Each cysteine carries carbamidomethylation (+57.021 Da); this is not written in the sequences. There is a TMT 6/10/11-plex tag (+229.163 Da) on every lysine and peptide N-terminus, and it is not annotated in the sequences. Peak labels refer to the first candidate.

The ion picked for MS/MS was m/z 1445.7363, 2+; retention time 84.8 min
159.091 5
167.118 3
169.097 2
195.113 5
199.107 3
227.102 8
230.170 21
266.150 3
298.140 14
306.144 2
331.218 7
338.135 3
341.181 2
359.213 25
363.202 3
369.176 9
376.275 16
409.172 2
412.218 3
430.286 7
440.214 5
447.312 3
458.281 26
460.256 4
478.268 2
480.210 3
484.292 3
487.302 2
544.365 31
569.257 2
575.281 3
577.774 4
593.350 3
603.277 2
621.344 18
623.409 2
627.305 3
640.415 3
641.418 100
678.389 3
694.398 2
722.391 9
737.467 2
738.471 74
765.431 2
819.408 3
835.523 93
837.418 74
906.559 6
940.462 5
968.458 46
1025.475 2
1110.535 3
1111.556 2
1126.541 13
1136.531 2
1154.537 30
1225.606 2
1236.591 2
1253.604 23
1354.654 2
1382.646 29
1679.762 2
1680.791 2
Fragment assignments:
  376.275 y1
  447.312 y2
  544.365 y3
  641.418 y4
  738.471 y5
  835.523 y6
  906.559 y7
  359.213 b1
  458.281 b2
  621.344 b3
  722.391 b4
  837.418 b5
  968.458 b6
  1154.537 b7
  1253.604 b8
  1382.646 b9
  623.409 y4-H2O
  819.408 b5-H2O
  1136.531 b7-H2O
  331.218 a1
  430.286 a2
  593.350 a3
  694.398 a4
  940.462 a6
  1126.541 a7
  1225.606 a8
  1354.654 a9
  167.118 PP-CO internal
  169.097 AP internal
  195.113 PP internal
  199.107 EP-CO internal
  227.102 EP internal
  266.150 APP internal
  298.140 PEA internal
  306.144 AAY internal
  363.202 APPP internal
  369.176 PEAA internal
  440.214 PEAAA internal
  460.256 PPPPA internal
  603.277 PEAAAY internal
  159.091 W immonium
  230.170 intact tag
Possible peptides:
* EVYTDMWVEPEAAAYAPPPPAK (99%)
Modifications: only the fixed ones
Molecular formula: C129[13C]8H202N26[15N]2O38S
Calculated mass: 2889.4665 Da
Precursor error: -2.9 ppm
Share of listed intensity explained: 93%
Bond coverage: 16 of 21
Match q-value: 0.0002

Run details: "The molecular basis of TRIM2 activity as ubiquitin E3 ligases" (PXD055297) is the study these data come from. Species in the dataset: Homo sapiens and Mus musculus. Sample details: method: TMT isobaric labelling, high pH reversed-phase fractionation, nanoLC-MS/MS DDA; fraction: fraction 10. Proteins were proteolysed with trypsin. Which fragmentation method? HCD.